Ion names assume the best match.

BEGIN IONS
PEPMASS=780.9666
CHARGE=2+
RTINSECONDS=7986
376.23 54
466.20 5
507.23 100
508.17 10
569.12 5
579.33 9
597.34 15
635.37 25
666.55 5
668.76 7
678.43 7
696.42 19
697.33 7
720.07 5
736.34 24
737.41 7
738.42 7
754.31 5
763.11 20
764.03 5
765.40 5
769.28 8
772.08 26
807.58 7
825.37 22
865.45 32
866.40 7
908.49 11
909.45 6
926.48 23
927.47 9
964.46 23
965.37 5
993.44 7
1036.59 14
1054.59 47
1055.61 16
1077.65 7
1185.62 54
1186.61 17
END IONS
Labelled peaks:
376.23: y1
507.23: y2
635.37: y3
736.34: y4
865.45: y5
964.46: y6
1077.65: y7
597.34: b6
696.42: b7
825.37: b8
926.48: b9
1054.59: b10
1185.62: b11
466.20: b5-H2O
579.33: b6-H2O
678.43: b7-H2O
807.58: b8-H2O
908.49: b9-H2O
1036.59: b10-H2O
772.08: precursor-H2O(2+)
508.17: y2 iso1
697.33: b7 iso1
866.40: y5 iso1
909.45: b9-H2O iso1
927.47: b9 iso1
965.37: y6 iso1
1055.61: b10 iso1
1186.61: b11 iso1
What it could be:
- SLVALLVETQMK[TMT6plex]: secure
Formula: C67[13C]4H126N15[15N]O20S
Explained intensity: 87%
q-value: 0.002
Measured neutral mass: 1559.919 Da
Order not fixed by the main ion series: S1-L5

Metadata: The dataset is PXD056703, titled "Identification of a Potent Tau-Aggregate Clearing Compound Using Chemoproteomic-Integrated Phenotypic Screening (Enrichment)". The material is from Homo sapiens. Sample details: strain: SH-SY5Y; material: cell lysate; extract: streptavidin enrichment of probe-labelled proteins. The protease used was trypsin. Spectra were acquired by CID fragmentation; the instrument was Orbitrap Fusion Lumos. Fragment masses are of low resolution, good to about 0.5 m/z.